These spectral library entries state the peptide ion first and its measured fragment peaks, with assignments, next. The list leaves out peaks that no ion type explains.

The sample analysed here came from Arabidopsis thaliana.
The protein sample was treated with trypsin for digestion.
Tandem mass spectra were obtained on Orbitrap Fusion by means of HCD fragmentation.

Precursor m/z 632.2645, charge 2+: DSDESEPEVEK
88.040,5 [a1+]
175.071,30 [a2+]
185.055,24 [b2-H2O+]
203.066,28 [b2+]
245.076,21 [int. DE]
258.143,16 [y2-H2O+]
276.156,12 [y2+]
300.083,23 [b3-H2O+]
314.100,12 [int. SDE-H2O]
318.094,17 [b3+]
326.169,11 [int. PEV]
332.108,15 [int. SDE]
375.227,13 [y3+]
601.322,100 [y5+]
730.364,12 [y6+]
817.394,51 [y7+]
928.420,11 [y8-H2O+]
946.436,17 [y8+]
1061.464,19 [y9+]
Confidence: secure

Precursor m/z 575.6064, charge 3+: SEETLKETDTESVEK
102.055,9 [imm(E)]
129.102,46 [y1-H2O+]
130.086,8 [y1-NH3+]
147.112,16 [y1+]
189.087,100 [a2+]
199.071,5 [b2-H2O+]
213.087,11 [int. ET-H2O]
217.082,67 [b2+]
231.098,8 [int. ET]
242.187,10 [int. LK]
258.145,19 [y2-H2O+]
276.156,22 [y2+]
328.113,4 [b3-H2O+]
346.125,7 [b3+]
375.228,6 [y3+]
429.164,9 [b4-H2O+]
447.174,5 [b4+]
462.258,28 [y4+]
472.276,5 [int. ETLK]
474.218,4 [int. KETD]
573.292,4 [y5-H2O+]
583.289,30 [y10++]
591.302,17 [y5+]
630.819,4 [y11-H2O++]
639.829,12 [y11++]
681.347,4 [y12-H2O++]
688.359,3 [b6+]
690.352,22 [y12++]
692.349,26 [y6+]
745.869,42 [y13-H2O++]
754.874,61 [y13++]
799.390,5 [b7-H2O+]
807.380,15 [y7+]
810.392,8 [y14-H2O++]
817.398,13 [b7+]
819.396,6 [y14++]
890.415,6 [y8-H2O+]
908.426,28 [y8+]
1019.454,11 [y9-H2O+]
1037.467,42 [y9+]
1116.505,5 [b10-H2O+]
1147.554,6 [y10-H2O+]
1165.559,14 [y10+]
Confidence: secure